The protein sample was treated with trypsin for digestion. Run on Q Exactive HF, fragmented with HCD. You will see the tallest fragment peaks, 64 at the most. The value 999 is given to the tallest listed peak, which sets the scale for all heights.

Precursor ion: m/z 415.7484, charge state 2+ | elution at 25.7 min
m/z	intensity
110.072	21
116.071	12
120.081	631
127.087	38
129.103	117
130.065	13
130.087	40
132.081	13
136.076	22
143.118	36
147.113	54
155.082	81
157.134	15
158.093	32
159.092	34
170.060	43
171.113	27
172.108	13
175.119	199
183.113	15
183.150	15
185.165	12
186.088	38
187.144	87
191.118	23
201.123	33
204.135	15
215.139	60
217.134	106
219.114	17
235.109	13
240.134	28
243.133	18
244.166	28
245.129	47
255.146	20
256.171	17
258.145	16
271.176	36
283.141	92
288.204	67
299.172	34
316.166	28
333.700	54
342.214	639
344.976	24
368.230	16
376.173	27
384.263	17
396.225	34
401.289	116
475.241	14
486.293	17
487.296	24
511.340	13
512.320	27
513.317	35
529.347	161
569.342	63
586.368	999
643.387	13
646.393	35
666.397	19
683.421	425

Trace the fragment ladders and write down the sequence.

For the precursor at m/z 415.7484 in charge state 2+, the neutral mass is 829.482 Da.

The y ions, taken from the C-terminus, build up from water plus a proton (19.018):
y1 175.119: +156.101 = R
y2 288.204: +113.085 = L/I
y3 401.289: +113.085 = L/I
y4 529.347: +128.058 = Q
y5 586.368: +57.021 = G
y6 683.421: +97.053 = P
Final y -> MH+: 147.07 = F

This spectrum was matched to FPGQILR, which has a computed mass of 829.481 Da. Telling L from I takes more than these masses.

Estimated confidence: firm
Assignments: imm. F 120.081 | PG-CO internal 127.087 | PG internal 155.082 | y1-NH3 158.093 | y1 175.119 | GQ internal 186.088 | a2 217.134 | b2 245.129 | y2-NH3 271.176 | PGQ internal 283.141 | y2 288.204 | GQI internal 299.172 | y6-NH3++ 333.700 | y6++ 342.214 | y3-NH3 384.263 | PGQI internal 396.225 | y3 401.289 | y4-H2O 511.340 | y4-NH3 512.320 | y4 529.347 | y5-NH3 569.342 | y5 586.368 | y6-NH3 666.397 | y6 683.421